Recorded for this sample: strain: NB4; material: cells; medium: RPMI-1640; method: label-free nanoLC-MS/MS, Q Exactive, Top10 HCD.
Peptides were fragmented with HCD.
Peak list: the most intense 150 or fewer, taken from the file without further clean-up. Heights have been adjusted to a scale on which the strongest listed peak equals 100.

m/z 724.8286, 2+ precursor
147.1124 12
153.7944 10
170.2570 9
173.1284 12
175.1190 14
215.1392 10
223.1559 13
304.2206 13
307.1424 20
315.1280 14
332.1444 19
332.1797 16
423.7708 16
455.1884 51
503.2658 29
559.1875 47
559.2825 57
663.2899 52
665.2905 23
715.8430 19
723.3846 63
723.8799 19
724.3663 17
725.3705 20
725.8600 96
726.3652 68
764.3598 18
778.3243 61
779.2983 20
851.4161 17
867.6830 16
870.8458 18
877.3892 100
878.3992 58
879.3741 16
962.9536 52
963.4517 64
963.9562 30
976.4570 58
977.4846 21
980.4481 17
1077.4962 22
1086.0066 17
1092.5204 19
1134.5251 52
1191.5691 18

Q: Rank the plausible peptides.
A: AAGDGTVVDC[Carbamidomethyl]PVC[Carbamidomethyl]K
Assignment confidence: 99%

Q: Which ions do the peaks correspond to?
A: 147.1124 y1+ | 307.1424 y2+ | 503.2658 y4+ | 663.2899 y5+ | 778.3243 y6+ | 877.3892 y7+ | 976.4570 y8+ | 1077.4962 y9+ | 1134.5251 y10+ | 315.1280 b4+ | 455.1884 b6-H2O+ | 878.3992 y7+ iso1

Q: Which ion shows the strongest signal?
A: m/z 877.3892 is identified as y7+, representing the last 7 residues (VDCPVCK), charge 1+.

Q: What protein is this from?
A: Transcription intermediary factor 1-beta (TRIM28, Q13263), residues 108 to 121.